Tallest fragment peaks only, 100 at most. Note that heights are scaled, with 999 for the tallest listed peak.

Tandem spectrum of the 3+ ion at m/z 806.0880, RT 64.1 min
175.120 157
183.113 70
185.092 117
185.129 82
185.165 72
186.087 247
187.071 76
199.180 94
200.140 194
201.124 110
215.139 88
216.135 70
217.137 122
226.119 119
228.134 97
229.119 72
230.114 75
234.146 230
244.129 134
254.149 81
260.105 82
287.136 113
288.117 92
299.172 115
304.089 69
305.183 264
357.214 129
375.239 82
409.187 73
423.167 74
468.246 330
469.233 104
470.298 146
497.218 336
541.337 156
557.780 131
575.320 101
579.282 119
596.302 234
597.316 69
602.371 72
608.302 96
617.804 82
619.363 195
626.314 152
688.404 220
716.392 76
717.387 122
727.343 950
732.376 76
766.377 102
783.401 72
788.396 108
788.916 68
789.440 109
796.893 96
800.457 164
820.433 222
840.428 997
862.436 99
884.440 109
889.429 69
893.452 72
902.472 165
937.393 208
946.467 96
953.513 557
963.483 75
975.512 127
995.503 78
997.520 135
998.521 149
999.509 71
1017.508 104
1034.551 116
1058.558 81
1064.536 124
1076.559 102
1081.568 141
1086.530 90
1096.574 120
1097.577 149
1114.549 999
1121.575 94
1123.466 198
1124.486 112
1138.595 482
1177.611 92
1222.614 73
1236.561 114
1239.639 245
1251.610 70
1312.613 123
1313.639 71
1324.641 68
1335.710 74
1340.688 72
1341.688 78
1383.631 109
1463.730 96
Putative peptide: IDKIAFTGETTTGQLIMQYASK, confident, 99%
Chemical formula: C107H174N26O35S; Theoretical neutral mass: 2415.2356 Da; Source protein: Aldehyde dehydrogenase (SAMN05192540_2113, A0A1H4P0S4); Location: 235-256; Observed mass: 2415.242 Da; Residues the ladder does not order: I1-D2, T7-E9, S21-K22
Identified fragments: 185.129 int IA; 186.087 int GQ; 187.071 int GE; 201.124 a2; 216.135 y2-H2O; 229.119 b2; 234.146 y2; 244.129 int DK; 260.105 int MQ; 287.136 int TGQ; 288.117 int TGE; 299.172 int GQL; 305.183 y3; 357.214 b3; 423.167 int MQY; 468.246 y4; 470.298 b4; 541.337 b5; 579.282 y5-NH3; 596.302 y5; 688.404 b6; 727.343 y6; 732.376 b14(2+); 788.916 b15(2+); 840.428 y7; 902.472 b17-NH3(2+); 953.513 y8; 975.512 b9; 1058.558 b10-H2O; 1064.536 y9-NH3; 1076.559 b10; 1081.568 y9; 1121.575 y10-NH3; 1138.595 y10; 1177.611 b11; 1222.614 y11-NH3; 1239.639 y11; 1340.688 y12; 1341.688 y12 M+1; 1463.730 b14

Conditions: Sample organism: Maribacter sp. MAR_2009_72. Recorded for this sample: strain: MAR_2009_72 (DSM 29384); material: cells; medium: HaHa_100V with 0.3 g/L casamino acids; treatment: galactose; dose: 2 g/L; time: harvest at OD600 0.25. The digestion used trypsin. How were the spectra acquired? On Q Exactive HF, using HCD.